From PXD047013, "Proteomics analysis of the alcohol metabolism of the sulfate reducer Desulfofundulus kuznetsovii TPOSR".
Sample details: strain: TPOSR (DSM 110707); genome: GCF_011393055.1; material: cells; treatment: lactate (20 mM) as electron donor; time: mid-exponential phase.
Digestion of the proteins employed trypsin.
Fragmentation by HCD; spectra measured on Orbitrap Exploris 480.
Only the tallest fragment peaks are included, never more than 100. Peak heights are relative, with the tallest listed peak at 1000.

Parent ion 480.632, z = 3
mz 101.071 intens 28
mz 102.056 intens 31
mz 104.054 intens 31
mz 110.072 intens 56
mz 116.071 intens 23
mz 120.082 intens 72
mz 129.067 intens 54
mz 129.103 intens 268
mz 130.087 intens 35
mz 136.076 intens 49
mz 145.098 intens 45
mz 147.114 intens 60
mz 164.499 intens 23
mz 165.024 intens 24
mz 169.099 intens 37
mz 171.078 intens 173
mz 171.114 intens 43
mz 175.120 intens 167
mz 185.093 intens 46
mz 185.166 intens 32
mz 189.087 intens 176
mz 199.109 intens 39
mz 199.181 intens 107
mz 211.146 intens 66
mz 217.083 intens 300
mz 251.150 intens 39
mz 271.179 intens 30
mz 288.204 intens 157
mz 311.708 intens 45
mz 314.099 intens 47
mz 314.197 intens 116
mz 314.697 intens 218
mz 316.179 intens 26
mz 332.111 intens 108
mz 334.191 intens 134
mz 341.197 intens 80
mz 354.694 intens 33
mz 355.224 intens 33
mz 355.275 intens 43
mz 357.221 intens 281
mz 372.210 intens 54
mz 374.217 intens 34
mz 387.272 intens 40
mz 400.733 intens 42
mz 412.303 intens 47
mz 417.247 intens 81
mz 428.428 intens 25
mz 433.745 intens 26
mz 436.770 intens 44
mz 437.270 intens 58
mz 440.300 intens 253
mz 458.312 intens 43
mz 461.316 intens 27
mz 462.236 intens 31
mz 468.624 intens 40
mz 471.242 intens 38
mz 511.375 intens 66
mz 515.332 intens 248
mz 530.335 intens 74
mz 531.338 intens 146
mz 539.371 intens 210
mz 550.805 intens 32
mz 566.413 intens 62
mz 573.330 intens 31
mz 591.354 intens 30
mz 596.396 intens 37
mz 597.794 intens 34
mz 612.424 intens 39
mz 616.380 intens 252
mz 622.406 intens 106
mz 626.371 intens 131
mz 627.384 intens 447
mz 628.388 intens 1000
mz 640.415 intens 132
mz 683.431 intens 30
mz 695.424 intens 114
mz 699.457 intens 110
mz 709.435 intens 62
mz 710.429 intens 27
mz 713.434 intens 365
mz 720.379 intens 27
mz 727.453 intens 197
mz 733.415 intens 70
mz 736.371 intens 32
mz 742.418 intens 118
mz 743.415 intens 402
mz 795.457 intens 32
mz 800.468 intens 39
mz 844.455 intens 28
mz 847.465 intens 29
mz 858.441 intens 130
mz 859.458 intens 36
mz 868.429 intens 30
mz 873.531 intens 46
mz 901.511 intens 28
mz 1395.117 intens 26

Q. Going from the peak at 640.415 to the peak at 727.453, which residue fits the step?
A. The observed gap, 87.038, agrees with the residue mass of serine (S), 87.032.

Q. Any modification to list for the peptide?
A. None to report.

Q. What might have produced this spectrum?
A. RIGIVTSPTGAVLR [99%]

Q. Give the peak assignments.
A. 175.120 y1, 271.179 y2-NH3, 288.204 y2, 311.708 b6-H2O^2, 355.224 b7-H2O^2, 357.221 y7^2, 387.272 y3, 400.733 y8^2, 412.303 a4, 440.300 b4, 458.312 y4, 511.375 a5, 515.332 y5, 539.371 b5, 612.424 a6, 616.380 y6, 622.406 b6-H2O, 640.415 b6, 695.424 y7-H2O, 699.457 a7, 709.435 b7-H2O, 710.429 b7-NH3, 713.434 y7, 727.453 b7, 800.468 y8, 901.511 y9
Probable second peptide in the scan: TDDPLEIR, 2+, precursor 479.75. Ions: 217.083 b2, 332.111 b3, 417.247 y3, 530.335 y4, 627.384 y5, 742.418 y6